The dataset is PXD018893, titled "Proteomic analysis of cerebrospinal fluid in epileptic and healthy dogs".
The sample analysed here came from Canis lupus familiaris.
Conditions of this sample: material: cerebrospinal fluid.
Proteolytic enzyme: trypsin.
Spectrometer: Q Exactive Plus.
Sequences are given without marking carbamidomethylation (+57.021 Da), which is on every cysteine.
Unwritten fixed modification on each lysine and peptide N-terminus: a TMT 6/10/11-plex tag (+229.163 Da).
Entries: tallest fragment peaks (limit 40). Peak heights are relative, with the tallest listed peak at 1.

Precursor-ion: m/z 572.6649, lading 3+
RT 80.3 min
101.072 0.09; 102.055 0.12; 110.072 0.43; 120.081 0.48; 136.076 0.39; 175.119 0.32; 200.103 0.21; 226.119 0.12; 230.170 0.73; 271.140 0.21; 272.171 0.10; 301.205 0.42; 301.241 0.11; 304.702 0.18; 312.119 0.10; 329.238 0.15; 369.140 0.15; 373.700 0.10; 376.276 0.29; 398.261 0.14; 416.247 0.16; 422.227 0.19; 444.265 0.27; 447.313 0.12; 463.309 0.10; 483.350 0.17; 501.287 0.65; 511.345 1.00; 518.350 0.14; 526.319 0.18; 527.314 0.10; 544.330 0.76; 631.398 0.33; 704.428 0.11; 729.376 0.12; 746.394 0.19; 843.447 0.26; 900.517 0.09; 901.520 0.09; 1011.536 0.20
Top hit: APLPPPAPPQFQAR
Confidence: 0.99
Monoisotopic mass: 1714.9722 Da | Explained intensity: 43% | Backbone bonds with an ion: 7 of 13 | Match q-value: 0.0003 | Measured neutral mass: 1714.973 Da | Residues whose order the peaks leave open: P6-A7, P9-A13
What each peak is: immonium Q (101.072); immonium F (120.081); y1 (175.119); tag ion (230.170); b1 (301.205); y6^2 (373.700); b2 (398.261); y7^2 (422.227); a3 (483.350); b3 (511.345); y6 (746.394); y7 (843.447); y9 (1011.536)